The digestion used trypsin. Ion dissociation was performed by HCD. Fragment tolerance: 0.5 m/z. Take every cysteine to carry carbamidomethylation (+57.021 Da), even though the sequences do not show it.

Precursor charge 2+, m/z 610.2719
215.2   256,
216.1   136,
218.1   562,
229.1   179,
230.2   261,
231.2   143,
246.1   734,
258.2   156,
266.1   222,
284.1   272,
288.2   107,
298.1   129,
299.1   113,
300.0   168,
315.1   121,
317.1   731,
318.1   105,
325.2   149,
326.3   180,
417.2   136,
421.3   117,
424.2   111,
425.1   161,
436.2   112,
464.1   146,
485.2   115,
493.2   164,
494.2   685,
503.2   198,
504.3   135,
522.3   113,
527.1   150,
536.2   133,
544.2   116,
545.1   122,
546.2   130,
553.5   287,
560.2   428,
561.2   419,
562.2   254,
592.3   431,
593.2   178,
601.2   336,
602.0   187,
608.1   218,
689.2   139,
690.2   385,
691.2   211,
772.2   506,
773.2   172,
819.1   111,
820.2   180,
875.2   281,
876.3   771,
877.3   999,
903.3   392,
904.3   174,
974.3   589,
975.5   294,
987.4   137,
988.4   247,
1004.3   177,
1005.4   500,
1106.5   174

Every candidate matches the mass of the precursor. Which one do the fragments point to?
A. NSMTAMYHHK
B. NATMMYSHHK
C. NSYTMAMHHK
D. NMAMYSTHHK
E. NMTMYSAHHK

D, peptide NMAMYSTHHK. Matches among the b and y ions: 3 for A, 3 for B, 3 for C, 9 for D and 5 for E.

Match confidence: 99%
Peak annotations: b2 246.1, b3 317.1, y8 974.3, a2 218.1, y6 772.2, y7 903.3, precursor-18^2 601.2, y8 13C 975.5, y2 284.1, y2-18 266.1, y7 13C 904.3, y6 13C 773.2, b3-17 300.0, y3 421.3, y4 522.3